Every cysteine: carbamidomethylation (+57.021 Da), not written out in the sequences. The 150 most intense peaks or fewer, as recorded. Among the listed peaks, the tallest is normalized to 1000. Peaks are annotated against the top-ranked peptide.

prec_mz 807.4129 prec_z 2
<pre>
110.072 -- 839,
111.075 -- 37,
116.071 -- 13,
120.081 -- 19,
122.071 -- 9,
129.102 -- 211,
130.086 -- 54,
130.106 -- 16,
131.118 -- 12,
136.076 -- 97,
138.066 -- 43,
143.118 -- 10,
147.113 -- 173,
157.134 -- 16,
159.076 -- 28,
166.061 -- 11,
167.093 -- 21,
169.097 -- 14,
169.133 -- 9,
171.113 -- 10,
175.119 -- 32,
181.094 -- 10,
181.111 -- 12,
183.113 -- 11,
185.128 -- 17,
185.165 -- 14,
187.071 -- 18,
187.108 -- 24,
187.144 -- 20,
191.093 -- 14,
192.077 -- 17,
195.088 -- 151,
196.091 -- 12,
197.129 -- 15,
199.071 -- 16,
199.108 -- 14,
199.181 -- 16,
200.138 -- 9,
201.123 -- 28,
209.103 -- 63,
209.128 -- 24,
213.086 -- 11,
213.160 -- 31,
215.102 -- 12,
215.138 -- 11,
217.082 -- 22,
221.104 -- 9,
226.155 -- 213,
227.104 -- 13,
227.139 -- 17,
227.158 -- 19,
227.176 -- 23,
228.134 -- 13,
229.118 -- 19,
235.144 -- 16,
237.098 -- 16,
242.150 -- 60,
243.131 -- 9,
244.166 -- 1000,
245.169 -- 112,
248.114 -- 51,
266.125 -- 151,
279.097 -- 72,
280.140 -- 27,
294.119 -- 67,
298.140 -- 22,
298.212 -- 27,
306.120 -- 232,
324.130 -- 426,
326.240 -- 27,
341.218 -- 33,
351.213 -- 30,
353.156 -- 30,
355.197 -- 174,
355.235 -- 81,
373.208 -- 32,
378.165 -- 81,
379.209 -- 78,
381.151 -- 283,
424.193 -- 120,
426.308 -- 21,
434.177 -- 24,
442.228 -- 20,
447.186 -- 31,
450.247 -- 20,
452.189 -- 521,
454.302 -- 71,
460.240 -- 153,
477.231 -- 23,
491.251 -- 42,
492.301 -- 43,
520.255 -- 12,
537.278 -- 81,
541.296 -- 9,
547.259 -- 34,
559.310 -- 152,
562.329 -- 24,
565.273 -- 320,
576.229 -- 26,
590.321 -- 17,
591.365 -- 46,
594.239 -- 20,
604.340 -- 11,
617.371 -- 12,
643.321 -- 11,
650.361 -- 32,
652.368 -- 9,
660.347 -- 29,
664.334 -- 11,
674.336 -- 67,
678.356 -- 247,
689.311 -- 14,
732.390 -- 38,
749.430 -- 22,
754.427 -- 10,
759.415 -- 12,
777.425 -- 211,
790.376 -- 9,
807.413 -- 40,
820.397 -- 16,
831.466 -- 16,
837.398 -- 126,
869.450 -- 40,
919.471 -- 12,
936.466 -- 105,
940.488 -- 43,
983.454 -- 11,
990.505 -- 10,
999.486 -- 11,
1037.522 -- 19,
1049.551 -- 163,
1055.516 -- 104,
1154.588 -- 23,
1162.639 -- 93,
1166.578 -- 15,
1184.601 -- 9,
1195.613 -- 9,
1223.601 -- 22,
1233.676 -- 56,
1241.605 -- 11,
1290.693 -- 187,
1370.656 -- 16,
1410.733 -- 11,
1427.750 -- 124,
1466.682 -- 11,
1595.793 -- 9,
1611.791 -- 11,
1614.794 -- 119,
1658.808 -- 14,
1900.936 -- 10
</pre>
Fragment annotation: 110.072 [imm(H)]; 111.075 [imm(H) M+1]; 129.102 [y1-H2O]; 130.086 [y1-NH3]; 130.106 [y1-H2O M+1]; 136.076 [imm(Y)]; 147.113 [y1]; 157.134 [internal-AI-CO]; 159.076 [a2]; 167.093 [internal-HG-CO]; 169.097 [internal-VS-H2O]; 185.128 [internal-AI]; 185.165 [internal-LV-CO]; 187.071 [b2]; 187.108 [internal-VS]; 195.088 [internal-HG]; 196.091 [internal-HG M+1]; 199.071 [internal-SE-H2O]; 199.108 [internal-EP-CO]; 199.181 [internal-IL-CO]; 209.103 [internal-AH]; 213.160 [internal-LV]; 215.102 [internal-DV]; 217.082 [internal-SE]; 226.155 [y2-H2O]; 227.104 [internal-EP]; 227.139 [y2-NH3]; 227.158 [y2-H2O M+1]; 227.176 [internal-IL]; 242.150 [internal-GAI]; 244.166 [y2]; 245.169 [y2 M+1]; 266.125 [internal-AHG]; 279.097 [internal-YD]; 298.212 [internal-AIL]; 306.120 [b3-H2O]; 324.130 [b3]; 353.156 [a4]; 355.197 [y3-H2O]; 355.235 [internal-GAIL]; 373.208 [y3]; 378.165 [internal-VYD]; 379.209 [internal-HGAI]; 381.151 [b4]; 424.193 [a5]; 434.177 [b5-H2O]; 442.228 [y4-H2O]; 452.189 [b5]; 460.240 [y4]; 477.231 [internal-VYDV]; 491.251 [internal-LVYD]; 537.278 [a6]; 541.296 [y5-H2O]; 547.259 [b6-H2O]; 559.310 [y5]; 565.273 [b6]; 650.361 [a7]; 660.347 [b7-H2O]; 674.336 [y6]; 678.356 [b7]; 749.430 [a8]; 759.415 [b8-H2O]; 777.425 [b8]; 807.413 [p 2+]; 837.398 [y7]; 936.466 [y8]; 940.488 [b9]; 1049.551 [y9]; 1055.516 [b10]; 1154.588 [b11]; 1162.639 [y10]; 1223.601 [b12-H2O]; 1233.676 [y11]; 1241.605 [b12]; 1290.693 [y12]; 1370.656 [b13]; 1410.733 [y13-NH3]; 1427.750 [y13]
Ranked matches:
1. DAHGAILVYDVSEPK, probability 0.99
Molecular formula: C72H112N18O24
Calculated monoisotopic mass: 1612.8097 Da
Error: +1.0 ppm
Explained intensity: 85%
Backbone bonds with an ion: 13 of 14
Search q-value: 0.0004
Measured neutral mass: 1612.811 Da

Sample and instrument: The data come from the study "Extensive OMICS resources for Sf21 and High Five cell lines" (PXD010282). Species in the dataset: Spodoptera frugiperda and Trichoplusia ni. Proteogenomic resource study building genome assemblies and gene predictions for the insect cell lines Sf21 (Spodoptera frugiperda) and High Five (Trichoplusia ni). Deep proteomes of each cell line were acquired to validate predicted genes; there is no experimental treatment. Conditions of this sample: strain: Sf21; material: cells; extract: tryptic peptides, high pH reversed-phase prefractionated; method: MaxQuant Andromeda peak list, HCD FTMS. Enzyme used for proteolysis: trypsin. These are deconvoluted peaks, so an ion of higher charge, the precursor included, can appear at its 1+ m/z.